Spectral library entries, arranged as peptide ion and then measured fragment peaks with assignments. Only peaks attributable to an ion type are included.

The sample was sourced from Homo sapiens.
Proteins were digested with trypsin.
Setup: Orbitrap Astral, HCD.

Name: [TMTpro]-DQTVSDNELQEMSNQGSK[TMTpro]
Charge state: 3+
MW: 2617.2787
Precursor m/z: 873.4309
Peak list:
202.082  12 = internal SN
226.081  12 = internal NE-H2O
230.078  14 = internal DN
242.150  8 = internal LQ
244.091  22 = internal NE
258.111  17 = internal QE
299.101  12 = internal SDN-H2O
305.213  15 = intact tag
317.109  11 = internal SDN
371.191  10 = internal ELQ
419.241  11 = y5(2+)
420.239  17 = b1
451.322  36 = y1
538.351  28 = y2
548.298  20 = b2
595.371  100 = y3
631.347  10 = b3-H2O
649.348  78 = b3
706.416  23 = y4-NH3
723.425  24 = y4
748.414  86 = b4
835.460  32 = b5
837.483  11 = y5
867.425  25 = precursor-H2O(3+)
924.505  38 = y6
932.465  24 = b6-H2O
950.474  61 = b6
1038.526  9 = y7-NH3
1064.511  21 = b7
1165.559  17 = a8
1193.560  43 = b8
1312.670  10 = y9
1563.755  10 = b11
1694.786  9 = b12
END
Reliability: 99%

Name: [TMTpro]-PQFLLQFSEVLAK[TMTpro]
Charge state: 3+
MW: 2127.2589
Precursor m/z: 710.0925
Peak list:
120.080  35 = F immonium
213.158  9 = internal VL
242.148  21 = internal LQ
451.322  83 = y1
502.327  8 = a2
522.355  66 = y2
530.323  55 = b2
635.435  31 = y3
677.393  60 = b3
704.079  26 = precursor-H2O(3+)
790.479  100 = b4
903.564  52 = b5
1031.637  13 = b6
END
Reliability: 99%

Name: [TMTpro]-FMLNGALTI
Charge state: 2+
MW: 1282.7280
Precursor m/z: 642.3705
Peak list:
120.080  16 = F immonium
215.138  21 = y2-H2O
233.149  36 = y2
243.108  14 = internal NGA
286.174  12 = internal ALT
328.222  12 = y3-H2O
555.327  21 = a2
583.321  100 = b2
696.406  14 = b3
867.470  21 = b5
938.510  29 = b6
END
Reliability: 99%

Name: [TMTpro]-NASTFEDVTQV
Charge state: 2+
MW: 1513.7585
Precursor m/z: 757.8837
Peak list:
120.080  44 = F immonium
229.118  62 = y2-NH3
347.191  23 = y3
419.259  36 = b1
490.293  41 = b2
577.332  66 = b3
660.362  21 = b4-H2O
678.374  100 = b4
825.444  24 = b5
1069.500  56 = b7
END
Reliability: 99%